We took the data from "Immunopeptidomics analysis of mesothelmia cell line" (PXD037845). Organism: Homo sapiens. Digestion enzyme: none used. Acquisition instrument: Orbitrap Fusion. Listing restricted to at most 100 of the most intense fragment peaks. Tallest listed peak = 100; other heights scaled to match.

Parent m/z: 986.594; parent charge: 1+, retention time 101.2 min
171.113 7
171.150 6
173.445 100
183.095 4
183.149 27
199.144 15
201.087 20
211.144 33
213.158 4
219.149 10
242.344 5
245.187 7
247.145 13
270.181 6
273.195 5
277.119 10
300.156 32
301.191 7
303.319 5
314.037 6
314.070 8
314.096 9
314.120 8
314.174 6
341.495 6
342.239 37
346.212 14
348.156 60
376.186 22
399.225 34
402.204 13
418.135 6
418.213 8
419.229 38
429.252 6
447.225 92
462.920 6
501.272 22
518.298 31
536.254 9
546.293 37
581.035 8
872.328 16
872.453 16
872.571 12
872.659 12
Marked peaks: 546.29 is b5; 342.24 is y3; 399.23 is b4; 518.30 is a5; 199.14 is b2; 245.19 is y2; 270.18 is b3; 171.15 is a2
Candidate: VVAEFVPLI 99%
PTMs: none; Elemental formula: C49H79N9O12; Cleavages seen: 6 of 8; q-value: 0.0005; Source protein: Transformation/transcription domain-associated protein (TRRAP, Q9Y4A5); Residues: 246-254; Order taken from the database: none